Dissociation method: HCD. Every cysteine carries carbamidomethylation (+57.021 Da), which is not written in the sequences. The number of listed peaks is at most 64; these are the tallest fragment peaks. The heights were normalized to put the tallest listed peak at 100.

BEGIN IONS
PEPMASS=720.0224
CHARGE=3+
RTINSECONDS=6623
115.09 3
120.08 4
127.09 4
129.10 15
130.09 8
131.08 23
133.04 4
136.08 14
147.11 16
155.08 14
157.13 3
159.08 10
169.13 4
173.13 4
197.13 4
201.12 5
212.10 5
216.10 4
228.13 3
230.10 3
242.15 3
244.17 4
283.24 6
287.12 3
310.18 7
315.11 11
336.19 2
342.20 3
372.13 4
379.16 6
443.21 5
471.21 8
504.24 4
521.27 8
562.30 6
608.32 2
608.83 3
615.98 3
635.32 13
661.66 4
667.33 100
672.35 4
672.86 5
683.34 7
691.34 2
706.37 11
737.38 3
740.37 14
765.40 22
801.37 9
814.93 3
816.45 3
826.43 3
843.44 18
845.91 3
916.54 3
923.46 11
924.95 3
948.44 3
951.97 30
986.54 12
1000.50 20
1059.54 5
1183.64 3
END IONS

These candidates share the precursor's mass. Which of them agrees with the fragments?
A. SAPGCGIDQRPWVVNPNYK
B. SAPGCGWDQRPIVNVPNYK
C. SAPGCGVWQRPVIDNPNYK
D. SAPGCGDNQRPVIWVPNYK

Option C.

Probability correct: 0.99
Peak labels: y(1) = 147.11, y(2) = 310.18, y(4) = 521.27, y(5) = 635.32, y(9) = 1059.54, y(10)++ = 608.32, y(11)++ = 672.35, y(12)++ = 765.40, y(13)++ = 814.93, y(14)++ = 843.44, y(15)++ = 923.46, y(16)++ = 951.97, y(17)++ = 1000.50, y(17)+++ = 667.33, b(2) = 159.08, b(17)++ = 924.95, y(1)-H2O = 129.10, y(1)-NH3 = 130.09, y(4)-NH3 = 504.24, a(2) = 131.08, a(3) = 228.13, internal-PG-CO = 127.09, internal-PG = 155.08, internal-PV-CO = 169.13, internal-PV = 197.13, internal-NP = 212.10, internal-PGC = 315.11, internal-PGCG = 372.13, imm(C(cam)) = 133.04, imm(Y) = 136.08, y(11)++ M+1 = 672.86